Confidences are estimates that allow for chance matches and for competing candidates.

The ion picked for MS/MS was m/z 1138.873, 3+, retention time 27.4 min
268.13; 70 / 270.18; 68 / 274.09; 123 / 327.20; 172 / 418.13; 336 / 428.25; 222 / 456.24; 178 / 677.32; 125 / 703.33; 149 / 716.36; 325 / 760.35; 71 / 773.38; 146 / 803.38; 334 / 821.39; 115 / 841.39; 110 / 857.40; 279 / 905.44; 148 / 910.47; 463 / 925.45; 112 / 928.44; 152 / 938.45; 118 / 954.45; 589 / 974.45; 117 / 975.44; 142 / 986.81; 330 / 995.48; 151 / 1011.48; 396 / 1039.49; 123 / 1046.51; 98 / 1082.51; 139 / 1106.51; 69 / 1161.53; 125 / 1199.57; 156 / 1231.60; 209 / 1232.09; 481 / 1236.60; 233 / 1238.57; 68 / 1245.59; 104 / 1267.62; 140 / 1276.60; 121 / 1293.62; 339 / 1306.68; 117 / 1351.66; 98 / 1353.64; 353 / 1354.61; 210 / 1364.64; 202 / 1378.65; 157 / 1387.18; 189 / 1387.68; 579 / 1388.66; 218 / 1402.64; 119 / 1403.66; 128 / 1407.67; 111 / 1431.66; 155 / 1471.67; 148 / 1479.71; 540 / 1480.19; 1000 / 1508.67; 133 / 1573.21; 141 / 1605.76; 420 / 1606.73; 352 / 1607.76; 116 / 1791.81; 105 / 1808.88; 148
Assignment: GLVGEPGPAGSKGESGN(deam)KGEPGSAGPQGPPGPSGEEGK
Estimated confidence: highly likely, 90%
Mods: deamidation on N17; Formula: C142H224N42O56; Intensity explained: 43%; Source protein: Collagen alpha-2(I) chain (COL1A2, P08123); Protein positions: 343-380
Peaks accounted for:
m/z 1480.19: y33^2+
m/z 954.45: y10
m/z 1605.76: y18
m/z 1011.48: y11
m/z 1293.62: y14
m/z 803.38: y18^2+
m/z 857.40: y9
m/z 1236.60: y13
m/z 428.25: a5
m/z 1354.61: y30^2+
m/z 1364.64: y15
m/z 456.24: b5
m/z 327.20: b4
m/z 1431.66: y32^2+
m/z 703.33: y7
m/z 1471.67: y33-17^2+
m/z 905.44: b20^2+
m/z 1573.21: y35^2+
m/z 1508.67: y17
m/z 1276.60: y14-17
m/z 1791.81: y20
m/z 760.35: y8
m/z 270.18: b3
m/z 1238.57: y27-17^2+

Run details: The sample was obtained from Homo sapiens. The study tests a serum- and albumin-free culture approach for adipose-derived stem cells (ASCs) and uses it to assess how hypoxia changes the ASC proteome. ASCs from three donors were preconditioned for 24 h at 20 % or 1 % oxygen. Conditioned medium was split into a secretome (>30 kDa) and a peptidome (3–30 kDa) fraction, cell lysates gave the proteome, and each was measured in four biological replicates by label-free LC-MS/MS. The sample: strain: primary adipose-derived stem cells; medium: StemPro E8 serum- and albumin-free medium; time: 24 h preconditioning; method: nanoUPLC C18 reversed phase, Q Exactive Plus, positive mode, label-free. The protein sample was treated with trypsin for digestion. Fragmentation technique: HCD.